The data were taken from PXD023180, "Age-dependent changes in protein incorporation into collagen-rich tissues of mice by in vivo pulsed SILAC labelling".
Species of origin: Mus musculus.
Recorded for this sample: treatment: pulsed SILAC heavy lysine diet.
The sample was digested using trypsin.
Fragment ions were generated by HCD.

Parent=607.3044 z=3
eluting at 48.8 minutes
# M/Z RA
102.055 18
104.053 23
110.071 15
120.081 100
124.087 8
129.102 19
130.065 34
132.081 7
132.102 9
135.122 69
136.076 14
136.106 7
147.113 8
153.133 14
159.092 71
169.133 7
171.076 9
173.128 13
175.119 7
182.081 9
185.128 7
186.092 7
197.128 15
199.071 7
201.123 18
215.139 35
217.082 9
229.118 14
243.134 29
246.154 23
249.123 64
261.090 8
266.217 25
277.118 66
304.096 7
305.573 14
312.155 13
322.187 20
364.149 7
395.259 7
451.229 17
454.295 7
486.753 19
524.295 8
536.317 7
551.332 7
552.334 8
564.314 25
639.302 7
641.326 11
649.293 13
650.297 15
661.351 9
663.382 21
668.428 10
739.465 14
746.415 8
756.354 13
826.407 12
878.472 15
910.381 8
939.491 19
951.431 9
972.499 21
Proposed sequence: FEIELSEPDVHGQWK(+6)
Confidence: favoured, 80%
Measured neutral mass: 1818.891 Da
Explained peaks: imm E at 102.055, imm H at 110.071, imm F at 120.081, y1-H2O at 135.122, y1-NH3 at 136.106, y1 at 153.133, imm W at 159.092, a2 at 249.123, b2 at 277.118, PDV internal at 312.155, y2-NH3 at 322.187, y8²⁺ at 486.753, y4 at 524.295, y5 at 661.351, y8 at 972.499